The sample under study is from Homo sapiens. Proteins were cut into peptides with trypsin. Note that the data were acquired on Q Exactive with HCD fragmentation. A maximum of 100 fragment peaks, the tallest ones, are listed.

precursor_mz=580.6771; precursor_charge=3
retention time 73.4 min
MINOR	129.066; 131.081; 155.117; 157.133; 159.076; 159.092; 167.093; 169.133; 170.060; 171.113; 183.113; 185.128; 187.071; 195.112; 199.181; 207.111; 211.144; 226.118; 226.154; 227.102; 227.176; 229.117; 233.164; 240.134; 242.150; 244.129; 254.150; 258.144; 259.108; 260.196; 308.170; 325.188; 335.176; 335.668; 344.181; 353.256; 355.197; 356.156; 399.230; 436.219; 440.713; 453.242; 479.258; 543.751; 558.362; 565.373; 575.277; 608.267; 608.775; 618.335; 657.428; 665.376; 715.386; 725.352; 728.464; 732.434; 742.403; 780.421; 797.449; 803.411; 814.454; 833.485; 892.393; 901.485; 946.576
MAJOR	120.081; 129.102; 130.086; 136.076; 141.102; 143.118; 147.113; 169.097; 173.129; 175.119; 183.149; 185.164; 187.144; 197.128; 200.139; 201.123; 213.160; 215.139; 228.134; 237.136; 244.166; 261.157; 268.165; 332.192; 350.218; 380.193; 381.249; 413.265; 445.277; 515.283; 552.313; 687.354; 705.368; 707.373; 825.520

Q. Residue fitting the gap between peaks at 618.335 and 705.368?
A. The residue matching the gap of 87.033 is serine (S), residue mass 87.032.

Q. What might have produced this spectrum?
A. VHLPNGSPIPAVLLANK
How sure: secure

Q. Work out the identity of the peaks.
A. {"129.10": "y1-H2O", "825.52": "y8", "350.22": "b3", "268.17": "int. PAV", "687.35": "b7-H2O", "147.11": "y1", "237.14": "b2", "130.09": "y1-NH3", "705.37": "b7", "381.25": "int. IPAV", "261.16": "y2", "413.27": "y8++", "445.28": "y4", "332.19": "y3", "728.46": "y7", "657.43": "y6", "344.18": "b7-H2O++", "558.36": "y5", "797.45": "b16++", "355.20": "int. GSPI", "565.37": "int. PAVLLA", "356.16": "int. PNGS", "325.19": "int. LPN", "244.13": "y2-NH3", "131.08": "y2++", "618.34": "b6"}